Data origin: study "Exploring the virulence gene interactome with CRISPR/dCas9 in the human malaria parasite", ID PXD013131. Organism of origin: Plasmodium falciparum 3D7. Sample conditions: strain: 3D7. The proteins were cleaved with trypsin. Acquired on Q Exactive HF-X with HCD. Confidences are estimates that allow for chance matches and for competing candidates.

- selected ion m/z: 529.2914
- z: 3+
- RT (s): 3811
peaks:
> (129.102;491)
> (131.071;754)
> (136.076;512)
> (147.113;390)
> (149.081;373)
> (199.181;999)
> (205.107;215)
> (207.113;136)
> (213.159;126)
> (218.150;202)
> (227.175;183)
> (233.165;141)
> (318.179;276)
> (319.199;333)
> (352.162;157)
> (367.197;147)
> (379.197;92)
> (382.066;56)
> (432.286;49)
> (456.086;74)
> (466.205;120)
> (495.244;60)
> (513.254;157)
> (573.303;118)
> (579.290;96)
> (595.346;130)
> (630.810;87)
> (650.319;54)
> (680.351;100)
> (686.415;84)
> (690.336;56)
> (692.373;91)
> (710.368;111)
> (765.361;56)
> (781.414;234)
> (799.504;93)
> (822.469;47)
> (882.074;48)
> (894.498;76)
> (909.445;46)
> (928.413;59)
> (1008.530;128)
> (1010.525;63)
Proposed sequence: LIVDHNIADYITAK (99%)
Modified residues: none; Elemental formula: C72H116N18O22
Peak identities:
| m/z | ion |
|---|---|
| 147.113 | y1 |
| 218.150 | y2 |
| 319.199 | y3 |
| 432.286 | y4 |
| 595.346 | y5 |
| 710.368 | y6 |
| 781.414 | y7 |
| 894.498 | y8 |
| 1008.530 | y9 |
| 573.303 | y10(2+) |
| 630.810 | y11(2+) |
| 680.351 | y12(2+) |
| 227.175 | b2 |
| 692.373 | b6 |
| 129.102 | y1-H2O |
| 199.181 | a2 |
| 213.159 | IV internal |
| 352.162 | VDH internal |
| 466.205 | VDHN internal |
| 136.076 | imm. Y |